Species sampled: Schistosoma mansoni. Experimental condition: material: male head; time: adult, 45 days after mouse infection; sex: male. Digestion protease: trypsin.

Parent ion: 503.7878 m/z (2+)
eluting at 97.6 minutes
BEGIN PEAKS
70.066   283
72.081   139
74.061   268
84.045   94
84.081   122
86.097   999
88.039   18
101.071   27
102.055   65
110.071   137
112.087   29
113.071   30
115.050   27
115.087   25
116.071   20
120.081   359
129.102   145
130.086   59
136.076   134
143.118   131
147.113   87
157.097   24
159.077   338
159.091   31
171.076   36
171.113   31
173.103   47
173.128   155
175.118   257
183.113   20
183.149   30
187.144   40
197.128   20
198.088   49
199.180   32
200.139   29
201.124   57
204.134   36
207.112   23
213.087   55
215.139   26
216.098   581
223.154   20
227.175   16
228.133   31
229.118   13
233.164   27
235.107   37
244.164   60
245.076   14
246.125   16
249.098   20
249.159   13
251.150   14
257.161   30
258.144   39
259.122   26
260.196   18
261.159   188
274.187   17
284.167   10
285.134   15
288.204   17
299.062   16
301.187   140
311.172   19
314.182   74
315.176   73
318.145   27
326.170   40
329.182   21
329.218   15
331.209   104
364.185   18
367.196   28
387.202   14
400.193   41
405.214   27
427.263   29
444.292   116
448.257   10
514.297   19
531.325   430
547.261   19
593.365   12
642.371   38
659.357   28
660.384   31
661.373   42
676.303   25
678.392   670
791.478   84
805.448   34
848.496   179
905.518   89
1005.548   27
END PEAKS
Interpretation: TGGLFSLGVR (confidence 0.99)
Matched intensity: 73%
Backbone bonds with an ion: 9 of 9
Observed mass: 1005.561 Da
Peak labels: 175.118 y1, 274.187 y2, 331.209 y3, 444.292 y4, 531.325 y5, 678.392 y6, 791.478 y7, 848.496 y8, 905.518 y9, 159.077 b2, 216.098 b3, 329.182 b4, 257.161 y2-NH3, 314.182 y3-NH3, 427.263 y4-NH3, 514.297 y5-NH3, 660.384 y6-H2O, 198.088 b3-H2O, 311.172 b4-H2O, 74.061 a1, 301.187 a4, 115.050 int(GG), 129.102 int(GV-CO), 143.118 int(GL-CO), 157.097 int(GV), 171.113 int(GL), 173.128 int(SL-CO), 183.113 int(SL-H2O), 201.124 int(SL), 207.112 int(FS-CO), 228.133 int(GGL), 233.164 int(LF-CO), 235.107 int(FS), 258.144 int(SLG), 261.159 int(LF), 405.214 int(GLFS), 72.081 immonium V, 86.097 immonium L/I, 112.087 immonium R-NH3, 120.081 immonium F